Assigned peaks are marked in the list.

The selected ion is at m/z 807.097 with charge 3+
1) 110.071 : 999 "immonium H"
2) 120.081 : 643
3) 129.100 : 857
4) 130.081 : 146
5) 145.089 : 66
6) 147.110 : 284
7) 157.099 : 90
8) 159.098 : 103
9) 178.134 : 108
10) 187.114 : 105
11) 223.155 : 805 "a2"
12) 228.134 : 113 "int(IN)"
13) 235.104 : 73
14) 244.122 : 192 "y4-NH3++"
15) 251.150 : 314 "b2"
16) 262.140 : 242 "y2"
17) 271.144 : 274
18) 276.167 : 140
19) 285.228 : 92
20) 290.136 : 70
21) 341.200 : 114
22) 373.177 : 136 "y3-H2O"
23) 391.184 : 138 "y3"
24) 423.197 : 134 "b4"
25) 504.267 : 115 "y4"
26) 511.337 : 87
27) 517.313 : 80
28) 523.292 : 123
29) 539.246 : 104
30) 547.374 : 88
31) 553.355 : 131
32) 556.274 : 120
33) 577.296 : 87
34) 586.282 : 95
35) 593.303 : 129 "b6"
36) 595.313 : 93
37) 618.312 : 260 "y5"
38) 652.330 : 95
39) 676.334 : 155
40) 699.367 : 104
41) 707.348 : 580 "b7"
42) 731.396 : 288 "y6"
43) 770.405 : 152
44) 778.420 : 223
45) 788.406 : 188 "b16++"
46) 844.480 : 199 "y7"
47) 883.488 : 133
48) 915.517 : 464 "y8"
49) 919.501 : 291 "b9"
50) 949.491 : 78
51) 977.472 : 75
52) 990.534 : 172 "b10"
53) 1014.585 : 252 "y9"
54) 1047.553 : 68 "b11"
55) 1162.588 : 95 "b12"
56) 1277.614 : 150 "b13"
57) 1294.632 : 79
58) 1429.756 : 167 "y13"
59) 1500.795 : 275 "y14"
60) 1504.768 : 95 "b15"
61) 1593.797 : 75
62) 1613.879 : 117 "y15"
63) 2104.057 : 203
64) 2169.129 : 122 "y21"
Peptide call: HIGDLGNVIAGDDKVAIINIEDK
Match confidence: high, 99%
Modifications: none | Theoretical neutral mass: 2418.2755 Da | Intensity explained: 56% | Bonds covered: 18 of 22 | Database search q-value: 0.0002 | Observed mass: 2418.269 Da

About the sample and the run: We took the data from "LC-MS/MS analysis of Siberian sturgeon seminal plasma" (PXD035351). Origin (species): Acipenser baerii. Experimental condition: material: seminal plasma; treatment: LH-RH injection. Digestion protease: trypsin. Tandem mass spectra were obtained on Orbitrap Exploris 480.